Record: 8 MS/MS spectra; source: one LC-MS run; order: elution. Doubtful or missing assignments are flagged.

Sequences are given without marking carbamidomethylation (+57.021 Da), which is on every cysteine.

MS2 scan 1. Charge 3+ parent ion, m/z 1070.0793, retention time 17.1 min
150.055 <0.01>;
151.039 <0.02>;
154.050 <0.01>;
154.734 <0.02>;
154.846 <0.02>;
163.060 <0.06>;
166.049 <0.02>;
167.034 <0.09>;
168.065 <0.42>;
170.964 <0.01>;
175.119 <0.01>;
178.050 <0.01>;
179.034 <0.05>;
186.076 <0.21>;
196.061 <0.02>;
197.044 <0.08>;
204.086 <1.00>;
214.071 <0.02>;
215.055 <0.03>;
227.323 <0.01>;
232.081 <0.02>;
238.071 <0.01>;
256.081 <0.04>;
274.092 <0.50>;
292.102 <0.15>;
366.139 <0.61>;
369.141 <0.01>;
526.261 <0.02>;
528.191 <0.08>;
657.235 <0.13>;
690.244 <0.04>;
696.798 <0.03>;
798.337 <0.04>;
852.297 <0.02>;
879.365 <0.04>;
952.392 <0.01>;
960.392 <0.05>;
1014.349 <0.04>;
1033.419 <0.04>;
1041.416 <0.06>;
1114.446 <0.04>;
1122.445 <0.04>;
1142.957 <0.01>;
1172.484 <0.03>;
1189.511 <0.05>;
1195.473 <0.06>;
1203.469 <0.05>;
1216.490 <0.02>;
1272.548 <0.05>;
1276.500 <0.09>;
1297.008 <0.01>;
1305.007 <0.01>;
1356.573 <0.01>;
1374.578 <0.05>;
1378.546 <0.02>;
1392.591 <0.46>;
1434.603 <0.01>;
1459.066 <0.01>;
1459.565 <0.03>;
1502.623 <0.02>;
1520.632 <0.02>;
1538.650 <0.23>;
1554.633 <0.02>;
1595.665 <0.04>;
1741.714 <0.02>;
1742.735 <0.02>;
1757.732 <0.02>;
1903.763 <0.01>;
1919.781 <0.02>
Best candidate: EEQYN(HexNAc3Hex6Fuc1NeuAc1)STYR (strong, 90%)
Calculated mass: 3207.2131 Da | Neutral mass: 3207.216 Da
Fragment annotation: 175.12 = y1+; 526.26 = y4+; 369.14 = b3-H2O+; 168.07 = ox HexNAc-2H2O; 186.08 = ox HexNAc-H2O; 204.09 = ox HexNAc; 274.09 = ox NeuAc-H2O; 292.10 = ox NeuAc; 366.14 = ox HexHexNAc; 528.19 = ox Hex2HexNAc; 657.24 = ox HexHexNAcNeuAc; 696.80 = Y1++; 798.34 = Y2++; 879.37 = Y3++; 960.39 = Y4++; 1041.42 = Y5++; 1189.51 = Y0+; 1392.59 = Y1+; 1538.65 = Y1+Fuc+; 1595.67 = Y2+; 1741.71 = Y2+Fuc+; 1757.73 = Y3+; 1919.78 = Y4+

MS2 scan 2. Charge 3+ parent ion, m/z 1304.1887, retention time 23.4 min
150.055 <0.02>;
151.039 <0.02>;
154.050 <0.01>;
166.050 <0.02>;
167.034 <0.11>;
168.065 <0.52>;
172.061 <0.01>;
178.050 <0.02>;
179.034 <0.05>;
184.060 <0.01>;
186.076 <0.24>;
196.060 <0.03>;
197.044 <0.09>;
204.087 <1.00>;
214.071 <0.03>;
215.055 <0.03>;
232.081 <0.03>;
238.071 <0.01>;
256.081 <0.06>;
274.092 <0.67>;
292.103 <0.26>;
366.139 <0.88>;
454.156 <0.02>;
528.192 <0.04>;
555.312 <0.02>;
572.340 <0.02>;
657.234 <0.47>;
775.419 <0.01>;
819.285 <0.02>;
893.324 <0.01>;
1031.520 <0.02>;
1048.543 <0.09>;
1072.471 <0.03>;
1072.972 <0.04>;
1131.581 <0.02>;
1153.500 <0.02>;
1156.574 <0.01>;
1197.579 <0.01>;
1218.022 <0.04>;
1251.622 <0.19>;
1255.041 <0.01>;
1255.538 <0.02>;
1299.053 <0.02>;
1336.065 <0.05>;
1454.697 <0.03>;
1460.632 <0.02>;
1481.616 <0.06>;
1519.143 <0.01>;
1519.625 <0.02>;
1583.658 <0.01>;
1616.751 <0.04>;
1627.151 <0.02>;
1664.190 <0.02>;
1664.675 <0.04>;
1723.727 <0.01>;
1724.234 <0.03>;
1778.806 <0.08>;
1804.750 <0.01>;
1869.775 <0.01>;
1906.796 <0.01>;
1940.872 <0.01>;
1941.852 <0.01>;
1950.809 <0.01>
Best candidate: none found
Neutral mass: 3909.544 Da

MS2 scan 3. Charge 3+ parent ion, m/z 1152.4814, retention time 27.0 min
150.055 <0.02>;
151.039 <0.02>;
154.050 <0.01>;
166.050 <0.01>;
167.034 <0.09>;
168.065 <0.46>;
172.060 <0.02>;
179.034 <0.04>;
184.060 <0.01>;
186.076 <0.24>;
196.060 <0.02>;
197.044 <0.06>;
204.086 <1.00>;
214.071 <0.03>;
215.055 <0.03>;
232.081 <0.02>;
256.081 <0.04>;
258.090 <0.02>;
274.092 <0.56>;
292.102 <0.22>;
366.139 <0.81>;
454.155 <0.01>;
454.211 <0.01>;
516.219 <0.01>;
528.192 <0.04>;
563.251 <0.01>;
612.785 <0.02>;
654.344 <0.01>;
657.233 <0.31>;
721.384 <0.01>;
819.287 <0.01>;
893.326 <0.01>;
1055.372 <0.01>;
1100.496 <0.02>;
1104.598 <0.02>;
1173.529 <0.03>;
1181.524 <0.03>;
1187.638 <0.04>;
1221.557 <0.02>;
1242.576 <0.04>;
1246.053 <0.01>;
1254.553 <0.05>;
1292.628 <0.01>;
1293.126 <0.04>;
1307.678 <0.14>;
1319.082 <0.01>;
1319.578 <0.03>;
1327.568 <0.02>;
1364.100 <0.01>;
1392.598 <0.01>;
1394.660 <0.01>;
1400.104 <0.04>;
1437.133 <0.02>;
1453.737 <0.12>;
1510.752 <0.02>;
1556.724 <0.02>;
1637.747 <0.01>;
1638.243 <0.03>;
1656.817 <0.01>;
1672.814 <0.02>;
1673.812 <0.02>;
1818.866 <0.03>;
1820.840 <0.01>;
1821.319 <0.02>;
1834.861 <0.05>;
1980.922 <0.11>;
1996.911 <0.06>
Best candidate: unknown
Neutral mass: 3454.422 Da

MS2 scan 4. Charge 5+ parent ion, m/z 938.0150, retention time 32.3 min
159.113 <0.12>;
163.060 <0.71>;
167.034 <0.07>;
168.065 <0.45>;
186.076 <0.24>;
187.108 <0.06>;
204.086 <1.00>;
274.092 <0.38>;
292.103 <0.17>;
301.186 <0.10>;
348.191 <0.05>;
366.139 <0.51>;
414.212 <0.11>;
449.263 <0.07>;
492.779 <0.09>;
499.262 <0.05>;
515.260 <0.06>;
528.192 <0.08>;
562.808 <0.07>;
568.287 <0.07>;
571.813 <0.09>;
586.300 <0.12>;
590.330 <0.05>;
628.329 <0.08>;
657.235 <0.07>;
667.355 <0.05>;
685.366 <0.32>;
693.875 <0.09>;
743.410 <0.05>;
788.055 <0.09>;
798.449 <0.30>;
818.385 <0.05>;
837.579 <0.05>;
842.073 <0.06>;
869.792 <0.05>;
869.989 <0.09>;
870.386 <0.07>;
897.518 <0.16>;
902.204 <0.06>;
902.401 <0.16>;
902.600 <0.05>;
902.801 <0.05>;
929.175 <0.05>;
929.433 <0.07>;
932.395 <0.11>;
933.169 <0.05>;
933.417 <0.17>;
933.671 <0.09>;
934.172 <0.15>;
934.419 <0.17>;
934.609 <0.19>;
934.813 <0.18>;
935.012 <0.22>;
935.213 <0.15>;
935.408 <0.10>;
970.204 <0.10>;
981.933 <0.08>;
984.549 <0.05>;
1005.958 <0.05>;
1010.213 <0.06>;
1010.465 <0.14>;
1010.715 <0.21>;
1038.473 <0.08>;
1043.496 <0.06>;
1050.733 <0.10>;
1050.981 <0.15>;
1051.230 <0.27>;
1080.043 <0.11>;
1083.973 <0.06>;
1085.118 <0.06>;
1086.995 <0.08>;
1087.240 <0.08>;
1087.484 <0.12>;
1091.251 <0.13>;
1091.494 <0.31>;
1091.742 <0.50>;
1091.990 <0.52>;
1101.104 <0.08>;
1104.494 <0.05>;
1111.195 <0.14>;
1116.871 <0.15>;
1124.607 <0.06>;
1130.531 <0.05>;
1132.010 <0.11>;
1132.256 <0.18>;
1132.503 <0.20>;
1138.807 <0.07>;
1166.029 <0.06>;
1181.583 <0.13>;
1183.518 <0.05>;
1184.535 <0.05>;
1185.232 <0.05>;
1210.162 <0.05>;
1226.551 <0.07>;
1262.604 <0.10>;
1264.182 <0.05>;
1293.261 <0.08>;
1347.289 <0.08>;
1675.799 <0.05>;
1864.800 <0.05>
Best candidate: YLHTAVIVSGTMLVFGGNTHNDTSMSHGAK plus an N-glycan near 1541 Da; its composition is open (strong, 90%)
Neutral mass: 4685.039 Da
Fragment annotation: 499.26 = y5+; 818.39 = y8+; 933.42 = y9+; 414.21 = b3+; 515.26 = b4+; 586.30 = b5+; 685.37 = b6+; 798.45 = b7+; 897.52 = b8+; 449.26 = b8++; 984.55 = b9+; 492.78 = b9++; 571.81 = b11++; 693.88 = b13++; 743.41 = b14++; 1166.03 = y23-NH3++; 568.29 = b5-H2O+; 667.36 = b6-H2O+; 1124.61 = b11-H2O+; 562.81 = b11-H2O++; 628.33 = b12-H2O++; 168.07 = ox HexNAc-2H2O; 186.08 = ox HexNAc-H2O; 204.09 = ox HexNAc; 366.14 = ox HexHexNAc; 528.19 = ox Hex2HexNAc; 1010.21 = Y5++++; 1116.87 = Y1+++; 934.42 = y9+ M+1; 1010.47 = Y5++++ M+1; 1010.72 = Y5++++ M+2

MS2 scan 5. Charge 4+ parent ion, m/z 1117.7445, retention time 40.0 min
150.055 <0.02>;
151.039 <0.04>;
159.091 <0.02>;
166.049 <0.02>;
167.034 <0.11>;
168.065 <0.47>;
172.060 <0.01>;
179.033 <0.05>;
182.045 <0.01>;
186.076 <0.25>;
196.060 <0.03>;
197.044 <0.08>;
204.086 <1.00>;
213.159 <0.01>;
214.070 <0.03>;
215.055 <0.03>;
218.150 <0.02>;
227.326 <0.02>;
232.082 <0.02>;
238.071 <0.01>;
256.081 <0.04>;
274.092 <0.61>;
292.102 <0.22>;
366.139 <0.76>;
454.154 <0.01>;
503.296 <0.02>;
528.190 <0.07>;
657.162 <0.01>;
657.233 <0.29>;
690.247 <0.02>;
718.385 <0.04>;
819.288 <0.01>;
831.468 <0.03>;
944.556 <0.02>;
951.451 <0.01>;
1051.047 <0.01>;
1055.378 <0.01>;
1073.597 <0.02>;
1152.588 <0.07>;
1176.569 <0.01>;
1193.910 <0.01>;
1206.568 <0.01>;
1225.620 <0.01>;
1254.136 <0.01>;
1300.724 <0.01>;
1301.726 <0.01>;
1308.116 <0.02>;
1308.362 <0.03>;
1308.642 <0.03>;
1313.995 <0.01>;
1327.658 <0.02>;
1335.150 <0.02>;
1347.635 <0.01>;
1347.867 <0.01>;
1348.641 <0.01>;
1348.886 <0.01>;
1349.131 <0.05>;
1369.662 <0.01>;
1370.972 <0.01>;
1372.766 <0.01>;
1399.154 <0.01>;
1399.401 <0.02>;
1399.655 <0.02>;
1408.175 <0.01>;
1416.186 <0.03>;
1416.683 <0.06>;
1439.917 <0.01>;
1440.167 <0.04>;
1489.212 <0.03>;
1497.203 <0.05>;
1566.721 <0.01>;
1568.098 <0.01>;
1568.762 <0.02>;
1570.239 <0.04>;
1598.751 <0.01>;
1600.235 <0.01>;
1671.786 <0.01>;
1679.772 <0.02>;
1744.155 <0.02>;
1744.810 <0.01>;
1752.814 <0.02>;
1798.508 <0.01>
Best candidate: VLSNNSDANLELINTWVAK plus an N-glycan near 2367 Da; its composition is open (strong, 90%)
Neutral mass: 4466.949 Da
Fragment annotation: 218.15 = y2+; 503.30 = y4+; 718.39 = y6+; 831.47 = y7+; 944.56 = y8+; 1073.60 = y9+; 1300.72 = y11+; 213.16 = b2+; 168.07 = ox HexNAc-2H2O; 186.08 = ox HexNAc-H2O; 204.09 = ox HexNAc; 274.09 = ox NeuAc-H2O; 292.10 = ox NeuAc; 366.14 = ox HexHexNAc; 528.19 = ox Hex2HexNAc; 657.23 = ox HexHexNAcNeuAc; 1051.05 = Y0++; 1152.59 = Y1++; 1254.14 = Y2++; 1335.15 = Y3++; 1416.19 = Y4++; 1497.20 = Y5++; 159.09 = imm. W; 1301.73 = y11+ M+1; 1416.68 = Y4++ M+1

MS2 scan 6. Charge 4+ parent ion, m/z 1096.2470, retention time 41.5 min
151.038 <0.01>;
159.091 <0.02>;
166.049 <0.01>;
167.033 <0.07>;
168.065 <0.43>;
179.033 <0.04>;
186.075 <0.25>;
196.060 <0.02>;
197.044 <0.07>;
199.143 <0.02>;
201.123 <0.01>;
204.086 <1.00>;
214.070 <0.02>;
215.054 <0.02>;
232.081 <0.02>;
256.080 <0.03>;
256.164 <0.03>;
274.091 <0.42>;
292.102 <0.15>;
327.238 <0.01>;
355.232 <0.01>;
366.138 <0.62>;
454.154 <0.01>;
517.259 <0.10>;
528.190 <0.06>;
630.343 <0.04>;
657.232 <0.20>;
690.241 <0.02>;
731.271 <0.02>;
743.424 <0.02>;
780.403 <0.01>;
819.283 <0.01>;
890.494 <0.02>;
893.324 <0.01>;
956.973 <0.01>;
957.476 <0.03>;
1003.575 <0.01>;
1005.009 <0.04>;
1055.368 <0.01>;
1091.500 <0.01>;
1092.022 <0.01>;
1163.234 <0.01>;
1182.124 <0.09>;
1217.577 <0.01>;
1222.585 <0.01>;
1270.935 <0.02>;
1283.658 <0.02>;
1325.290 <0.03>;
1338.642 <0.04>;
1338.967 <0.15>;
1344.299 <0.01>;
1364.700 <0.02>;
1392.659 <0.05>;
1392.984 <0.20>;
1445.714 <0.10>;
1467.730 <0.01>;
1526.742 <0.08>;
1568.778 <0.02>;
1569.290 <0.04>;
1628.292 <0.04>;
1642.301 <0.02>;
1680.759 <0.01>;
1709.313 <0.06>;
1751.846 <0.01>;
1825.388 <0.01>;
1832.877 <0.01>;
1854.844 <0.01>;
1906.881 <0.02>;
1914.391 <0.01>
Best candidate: VVGVPYQGNATALFILPSEGK, glycosylated (about 2222 Da of glycan, composition uncertain) (strong, 90%)
Neutral mass: 4380.959 Da
Fragment annotation: 517.26 = y5+; 630.34 = y6+; 743.42 = y7+; 890.49 = y8+; 1003.58 = y9+; 199.14 = b2+; 256.16 = b3+; 355.23 = b4+; 327.24 = a4+; 168.07 = ox HexNAc-2H2O; 186.08 = ox HexNAc-H2O; 204.09 = ox HexNAc; 274.09 = ox NeuAc-H2O; 292.10 = ox NeuAc; 366.14 = ox HexHexNAc; 528.19 = ox Hex2HexNAc; 657.23 = ox HexHexNAcNeuAc; 1182.12 = Y1++; 1283.66 = Y2++; 1445.71 = Y4++; 1526.74 = Y5++

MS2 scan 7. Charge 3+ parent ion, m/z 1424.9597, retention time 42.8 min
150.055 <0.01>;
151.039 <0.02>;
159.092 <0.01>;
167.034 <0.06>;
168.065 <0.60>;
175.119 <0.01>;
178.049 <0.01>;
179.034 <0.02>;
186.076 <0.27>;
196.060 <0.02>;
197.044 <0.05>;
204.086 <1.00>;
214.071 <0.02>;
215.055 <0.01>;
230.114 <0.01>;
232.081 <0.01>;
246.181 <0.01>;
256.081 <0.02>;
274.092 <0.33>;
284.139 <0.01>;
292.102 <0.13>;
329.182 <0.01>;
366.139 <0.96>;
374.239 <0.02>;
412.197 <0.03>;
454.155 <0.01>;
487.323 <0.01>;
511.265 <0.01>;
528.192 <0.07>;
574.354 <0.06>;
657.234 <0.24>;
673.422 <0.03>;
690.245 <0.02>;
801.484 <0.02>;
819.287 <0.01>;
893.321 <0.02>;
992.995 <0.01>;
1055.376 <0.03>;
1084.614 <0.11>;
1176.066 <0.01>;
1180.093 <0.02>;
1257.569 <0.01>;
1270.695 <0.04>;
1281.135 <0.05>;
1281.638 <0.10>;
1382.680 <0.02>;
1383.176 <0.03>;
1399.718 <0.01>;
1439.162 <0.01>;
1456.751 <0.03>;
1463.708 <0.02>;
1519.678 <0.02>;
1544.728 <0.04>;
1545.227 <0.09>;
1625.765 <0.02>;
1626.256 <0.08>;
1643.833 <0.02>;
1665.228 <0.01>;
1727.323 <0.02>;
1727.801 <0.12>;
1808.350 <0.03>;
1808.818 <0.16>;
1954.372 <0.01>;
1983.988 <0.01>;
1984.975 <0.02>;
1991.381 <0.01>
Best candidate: IVGGTN(HexNAc4Hex5NeuAc1)SSWGEWPWQVSLQVK with an M+1 precursor (strong, 90%)
Calculated mass: 4270.8575 Da | Neutral mass: 4271.857 Da (M+1 peak)
Fragment annotation: 246.18 = y2+; 374.24 = y3+; 487.32 = y4+; 574.35 = y5+; 673.42 = y6+; 801.48 = y7+; 1084.61 = y9+; 1270.70 = y10+; 1456.75 = y12+; 1984.98 = b18+; 168.07 = ox HexNAc-2H2O; 186.08 = ox HexNAc-H2O; 204.09 = ox HexNAc; 274.09 = ox NeuAc-H2O; 292.10 = ox NeuAc; 366.14 = ox HexHexNAc; 528.19 = ox Hex2HexNAc; 657.23 = ox HexHexNAcNeuAc; 1281.14 = Y1++; 1382.68 = Y2++; 1463.71 = Y3++; 1544.73 = Y4++; 1625.77 = Y5++; 284.14 = int. WP; 329.18 = int. SLQ; 412.20 = int. PWQ; 511.27 = int. PWQV; 159.09 = imm. W; 1281.64 = Y1++ M+1; 1383.18 = Y2++ M+1; 1545.23 = Y4++ M+1; 1626.26 = Y5++ M+1

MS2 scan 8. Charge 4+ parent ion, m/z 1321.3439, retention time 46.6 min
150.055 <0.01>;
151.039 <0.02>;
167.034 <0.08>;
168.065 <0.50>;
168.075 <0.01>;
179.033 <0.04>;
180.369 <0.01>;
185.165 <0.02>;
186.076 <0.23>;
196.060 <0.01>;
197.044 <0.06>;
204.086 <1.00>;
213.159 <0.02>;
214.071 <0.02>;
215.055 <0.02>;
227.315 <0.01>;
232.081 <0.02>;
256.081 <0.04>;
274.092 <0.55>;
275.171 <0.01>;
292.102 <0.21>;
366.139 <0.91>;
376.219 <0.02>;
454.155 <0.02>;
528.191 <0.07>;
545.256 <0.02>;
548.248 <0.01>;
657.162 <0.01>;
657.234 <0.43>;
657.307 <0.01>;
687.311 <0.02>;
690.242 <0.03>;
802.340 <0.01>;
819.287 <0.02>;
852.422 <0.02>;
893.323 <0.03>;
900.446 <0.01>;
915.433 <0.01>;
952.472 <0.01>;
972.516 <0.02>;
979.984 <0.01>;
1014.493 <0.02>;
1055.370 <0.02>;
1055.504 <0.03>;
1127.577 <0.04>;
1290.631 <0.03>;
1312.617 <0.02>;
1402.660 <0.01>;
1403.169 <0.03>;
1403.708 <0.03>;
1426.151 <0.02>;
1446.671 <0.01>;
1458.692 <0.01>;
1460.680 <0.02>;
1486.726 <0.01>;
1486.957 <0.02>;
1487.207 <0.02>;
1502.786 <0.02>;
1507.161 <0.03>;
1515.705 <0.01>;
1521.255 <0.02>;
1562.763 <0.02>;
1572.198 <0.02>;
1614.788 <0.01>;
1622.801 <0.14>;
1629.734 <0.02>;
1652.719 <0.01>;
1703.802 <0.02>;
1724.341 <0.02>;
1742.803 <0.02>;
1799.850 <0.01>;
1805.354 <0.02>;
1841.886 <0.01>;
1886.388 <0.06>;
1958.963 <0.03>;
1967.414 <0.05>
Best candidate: IVLDPSGSMNIYLVLDGSDSIGASNFTGAK with an N-glycan of about 2239 Da, composition not settled, taking the precursor as the M+2 isotope peak (strong, 90%)
Neutral mass: 5281.346 Da
Fragment annotation: 275.17 = y3+; 376.22 = y4+; 852.42 = y9+; 213.16 = b2+; 900.45 = b9+; 1014.49 = b10+; 1127.58 = b11+; 1290.63 = b12+; 1403.71 = b13+; 1502.79 = b14+; 185.17 = a2+; 168.07 = ox HexNAc-2H2O; 186.08 = ox HexNAc-H2O; 204.09 = ox HexNAc; 366.14 = ox HexHexNAc; 528.19 = ox Hex2HexNAc; 1521.26 = Y0++; 1622.80 = Y1++; 1724.34 = Y2++; 1805.35 = Y3++; 1886.39 = Y4++; 1967.41 = Y5++

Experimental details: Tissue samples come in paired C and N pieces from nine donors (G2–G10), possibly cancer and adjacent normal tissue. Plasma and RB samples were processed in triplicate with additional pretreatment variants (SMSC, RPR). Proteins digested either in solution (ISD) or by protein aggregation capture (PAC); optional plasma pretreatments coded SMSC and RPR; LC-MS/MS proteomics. Conditions of this sample: material: plasma. The enzyme used for digestion was trypsin. Fragmentation used: HCD.